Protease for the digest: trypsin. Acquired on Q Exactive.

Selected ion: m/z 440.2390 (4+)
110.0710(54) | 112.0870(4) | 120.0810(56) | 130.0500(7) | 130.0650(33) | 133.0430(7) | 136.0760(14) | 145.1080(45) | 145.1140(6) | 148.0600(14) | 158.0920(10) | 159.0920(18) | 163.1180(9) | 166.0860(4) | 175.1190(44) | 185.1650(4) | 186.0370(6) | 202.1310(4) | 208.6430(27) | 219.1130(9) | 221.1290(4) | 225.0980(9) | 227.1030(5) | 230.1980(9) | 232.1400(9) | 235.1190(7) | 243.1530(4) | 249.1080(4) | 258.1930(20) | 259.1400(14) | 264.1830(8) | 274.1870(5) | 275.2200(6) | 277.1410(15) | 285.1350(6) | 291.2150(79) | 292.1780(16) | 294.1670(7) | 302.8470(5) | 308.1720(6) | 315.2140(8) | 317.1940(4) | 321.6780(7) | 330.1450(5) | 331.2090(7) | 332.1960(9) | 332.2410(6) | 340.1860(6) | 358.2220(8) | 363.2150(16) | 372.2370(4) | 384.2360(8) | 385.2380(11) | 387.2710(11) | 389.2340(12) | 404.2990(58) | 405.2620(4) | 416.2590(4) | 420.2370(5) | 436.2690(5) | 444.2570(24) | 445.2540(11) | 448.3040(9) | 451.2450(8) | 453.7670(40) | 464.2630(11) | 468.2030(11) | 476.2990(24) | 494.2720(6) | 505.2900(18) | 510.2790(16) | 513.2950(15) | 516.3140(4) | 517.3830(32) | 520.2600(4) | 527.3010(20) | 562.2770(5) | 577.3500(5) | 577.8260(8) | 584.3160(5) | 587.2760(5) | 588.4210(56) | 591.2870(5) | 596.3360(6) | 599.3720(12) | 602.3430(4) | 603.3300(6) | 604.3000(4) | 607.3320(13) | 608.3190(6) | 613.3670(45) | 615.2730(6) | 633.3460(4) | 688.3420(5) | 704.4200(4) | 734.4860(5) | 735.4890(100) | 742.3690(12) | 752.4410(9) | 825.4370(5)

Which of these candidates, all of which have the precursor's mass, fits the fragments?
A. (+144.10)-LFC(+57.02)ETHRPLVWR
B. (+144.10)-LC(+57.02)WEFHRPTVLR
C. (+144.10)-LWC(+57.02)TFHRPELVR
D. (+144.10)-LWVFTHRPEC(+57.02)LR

Candidate C: (+144.10)-LWC(+57.02)TFHRPELVR.

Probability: 0.99
Fragment matches:
110.0710 → imm(H)
112.0870 → imm(R-NH3)
120.0810 → imm(F)
133.0430 → imm(C(cam))
145.1080 → tag ion
158.0920 → y1-NH3
159.0920 → imm(W)
175.1190 → y1
230.1980 → a1
258.1930 → b1
274.1870 → y2
302.8470 → y7+++
340.1860 → internal PEL
385.2380 → y6++
387.2710 → y3
445.2540 → y7-NH3++
453.7670 → y7++
516.3140 → y4
520.2600 → internal HRPE
527.3010 → y8++
577.8260 → y9++
596.3360 → y5-NH3
604.3000 → b3
613.3670 → y5
742.3690 → y11-NH3++
752.4410 → y6-NH3